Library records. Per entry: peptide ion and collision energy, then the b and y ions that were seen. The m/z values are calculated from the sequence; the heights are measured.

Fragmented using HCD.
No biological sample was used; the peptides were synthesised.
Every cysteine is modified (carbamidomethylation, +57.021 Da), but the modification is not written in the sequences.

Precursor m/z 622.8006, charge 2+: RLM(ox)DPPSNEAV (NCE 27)
118.086 | 72 = y1,
189.123 | 192 = y2,
315.157 | 60 = b5^2,
318.166 | 22 = y3,
363.684 | 83 = b6^2,
407.200 | 25 = b7^2,
417.228 | 84 = b3,
432.209 | 15 = y4,
464.221 | 102 = b8^2,
528.743 | 1000 = b9^2,
532.255 | 518 = b4,
564.261 | 204 = b10^2,
629.308 | 196 = b5,
713.346 | 111 = y7,
813.392 | 253 = b7,
927.435 | 277 = b8,
1056.478 | 392 = b9,
1127.515 | 108 = b10

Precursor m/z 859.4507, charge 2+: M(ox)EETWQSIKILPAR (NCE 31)
175.119 | 189 = y1,
246.156 | 43 = y2,
277.085 | 326 = b2,
343.209 | 1000 = y3,
406.128 | 351 = b3,
456.293 | 852 = y4,
507.176 | 239 = b4,
513.327 | 60 = y9^2,
569.377 | 453 = y5,
606.367 | 144 = y10^2,
656.890 | 274 = y11^2,
693.255 | 72 = b5,
697.472 | 688 = y6,
721.412 | 286 = y12^2,
785.933 | 89 = y13^2,
810.556 | 277 = y7,
821.313 | 71 = b6,
897.588 | 896 = y8,
908.345 | 58 = b7,
1021.430 | 43 = b8,
1025.647 | 789 = y9,
1211.726 | 458 = y10,
1262.609 | 155 = b10,
1312.774 | 394 = y11,
1375.693 | 141 = b11,
1441.816 | 156 = y12

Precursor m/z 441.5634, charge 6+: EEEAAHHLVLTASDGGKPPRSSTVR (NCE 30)
175.119 | 163 = y1,
300.507 | 19 = y8^3,
381.219 | 242 = y11^3,
388.135 | 13 = b3,
401.730 | 112 = y7^2,
402.667 | 44 = b7^2,
419.562 | 179 = y12^3,
448.572 | 381 = y13^3,
450.257 | 1000 = y8^2,
459.209 | 43 = b8^2,
472.251 | 226 = y14^3,
505.934 | 81 = y15^3,
508.743 | 55 = b9^2,
514.304 | 62 = y9^2,
542.815 | 107 = y10^2,
549.299 | 106 = y5,
571.325 | 553 = y11^2,
628.839 | 289 = y12^2,
672.355 | 525 = y13^2,
707.873 | 205 = y14^2,
758.397 | 72 = y15^2,
804.327 | 74 = b7,
917.411 | 17 = b8

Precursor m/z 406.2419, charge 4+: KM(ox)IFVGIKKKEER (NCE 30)
175.119 | 85 = y1,
195.114 | 13 = b3^2,
268.649 | 7 = b4^2,
273.168 | 3 = y6^3,
276.138 | 31 = b2,
281.153 | 7 = y4^2,
304.162 | 127 = y2,
310.863 | 22 = y7^3,
318.183 | 4 = b5^2,
329.870 | 87 = y8^3,
345.201 | 41 = y5^2,
362.893 | 39 = y9^3,
389.222 | 197 = b3,
397.254 | 3 = b10^3,
409.248 | 328 = y6^2,
411.915 | 12 = y10^3,
433.204 | 80 = y3,
440.269 | 3 = b11^3,
449.610 | 9 = y11^3,
465.790 | 86 = y7^2,
494.301 | 1000 = y8^2,
498.622 | 6 = y12^3,
536.290 | 257 = b4,
543.835 | 263 = y9^2,
561.299 | 174 = y4,
617.369 | 101 = y10^2,
635.359 | 4 = b5,
673.911 | 9 = y11^2,
689.394 | 179 = y5,
692.380 | 15 = b6,
817.489 | 53 = y6,
930.573 | 3 = y7,
987.595 | 7 = y8

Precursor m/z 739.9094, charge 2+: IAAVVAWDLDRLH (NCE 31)
156.077 | 374 = y1,
185.128 | 363 = b2,
256.166 | 898 = b3,
269.161 | 48 = y2,
355.234 | 524 = b4,
425.262 | 166 = y3,
454.302 | 138 = b5,
477.743 | 38 = y7^2,
513.262 | 98 = y8^2,
525.340 | 73 = b6,
540.289 | 96 = y4,
562.796 | 157 = y9^2,
605.833 | 10 = b11^2,
612.330 | 113 = y10^2,
647.849 | 153 = y11^2,
653.373 | 253 = y5,
683.367 | 83 = y12^2,
711.419 | 14 = b7,
768.400 | 377 = y6,
826.446 | 11 = b8,
954.479 | 716 = y7,
1025.516 | 1000 = y8,
1124.585 | 718 = y9,
1210.658 | 72 = b11,
1223.653 | 113 = y10,
1294.690 | 102 = y11,
1323.742 | 93 = b12,
1365.727 | 21 = y12

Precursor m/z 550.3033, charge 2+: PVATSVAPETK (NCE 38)
147.113 | 59 = y1,
197.128 | 497 = b2,
248.160 | 394 = y2,
268.166 | 193 = b3,
369.213 | 41 = b4,
377.203 | 39 = y3,
456.245 | 130 = b5,
474.256 | 1000 = y4,
545.293 | 292 = y5,
555.314 | 9 = b6,
626.351 | 14 = b7,
644.361 | 68 = y6,
731.393 | 107 = y7,
832.441 | 108 = y8,
903.478 | 254 = y9,
1002.547 | 59 = y10

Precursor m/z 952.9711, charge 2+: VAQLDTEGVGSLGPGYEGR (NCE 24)
171.113 | 58 = b2,
175.119 | 40 = y1,
232.140 | 180 = y2,
299.171 | 429 = b3,
361.183 | 174 = y3,
412.255 | 123 = b4,
524.246 | 48 = y4,
527.282 | 149 = b5,
581.268 | 15 = y5,
628.330 | 89 = b6,
678.321 | 365 = y6,
735.342 | 793 = y7,
757.373 | 161 = b7,
803.889 | 21 = y16^2,
814.394 | 181 = b8,
848.426 | 214 = y8,
867.918 | 108 = y17^2,
913.463 | 312 = b9,
935.458 | 264 = y9,
970.484 | 86 = b10,
992.480 | 1000 = y10,
1057.516 | 83 = b11,
1091.548 | 138 = y11,
1148.569 | 471 = y12,
1170.600 | 60 = b12,
1227.622 | 58 = b13,
1277.612 | 185 = y13,
1378.660 | 197 = y14,
1493.687 | 254 = y15,
1606.771 | 106 = y16

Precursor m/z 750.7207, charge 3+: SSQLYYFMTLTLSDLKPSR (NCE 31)
175.071 | 145 = b2,
175.119 | 108 = y1,
303.130 | 715 = b3,
359.204 | 892 = y3,
416.214 | 438 = b4,
487.299 | 189 = y4,
508.790 | 38 = y9^2,
565.332 | 55 = y10^2,
579.277 | 131 = b5,
600.383 | 351 = y5,
615.856 | 259 = y11^2,
681.376 | 508 = y12^2,
715.410 | 276 = y6,
754.911 | 705 = y13^2,
802.442 | 669 = y7,
836.442 | 1000 = y14^2,
915.526 | 507 = y8,
917.974 | 876 = y15^2,
974.516 | 334 = y16^2,
1016.573 | 900 = y9,
1038.545 | 49 = y17^2,
1129.658 | 325 = y10,
1230.705 | 485 = y11,
1361.746 | 208 = y12,
1508.814 | 56 = y13

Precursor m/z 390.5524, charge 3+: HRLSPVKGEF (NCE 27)
147.587 | 112 = b2^2,
166.086 | 1000 = y1,
204.129 | 102 = b3^2,
247.645 | 488 = b4^2,
294.167 | 120 = b2,
296.172 | 159 = b5^2,
338.687 | 221 = y6^2,
345.706 | 304 = b6^2,
407.251 | 39 = b3,
409.753 | 194 = b7^2,
438.264 | 521 = b8^2,
480.245 | 223 = y4,
494.283 | 388 = b4,
502.785 | 468 = b9^2,
516.795 | 150 = y9^2,
579.314 | 147 = y5,
676.366 | 294 = y6,
690.405 | 608 = b6,
818.500 | 39 = b7

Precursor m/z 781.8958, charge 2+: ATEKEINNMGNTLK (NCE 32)
147.113 | 403 = y1,
173.092 | 155 = b2,
260.197 | 258 = y2,
302.135 | 79 = b3,
361.245 | 196 = y3,
430.230 | 106 = b4,
475.287 | 115 = y4,
532.309 | 419 = y5,
559.272 | 451 = b5,
631.332 | 437 = y11^2,
663.349 | 249 = y6,
672.356 | 215 = b6,
695.853 | 139 = y12^2,
746.377 | 163 = y13^2,
777.392 | 305 = y7,
786.399 | 115 = b7,
891.435 | 924 = y8,
900.442 | 117 = b8,
1004.519 | 936 = y9,
1133.562 | 1000 = y10,
1261.657 | 241 = y11,
1390.699 | 127 = y12

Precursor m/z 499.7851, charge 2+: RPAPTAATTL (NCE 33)
132.102 | 255 = y1,
233.150 | 659 = y2,
254.161 | 79 = b2,
262.153 | 7 = b5^2,
297.672 | 59 = b6^2,
325.198 | 77 = b3,
333.190 | 97 = b7^2,
334.197 | 41 = y3,
383.714 | 86 = b8^2,
422.251 | 8 = b4,
523.299 | 192 = b5,
577.319 | 12 = y6,
594.336 | 687 = b6,
665.373 | 1000 = b7,
674.372 | 7 = y7,
766.421 | 689 = b8,
867.468 | 272 = b9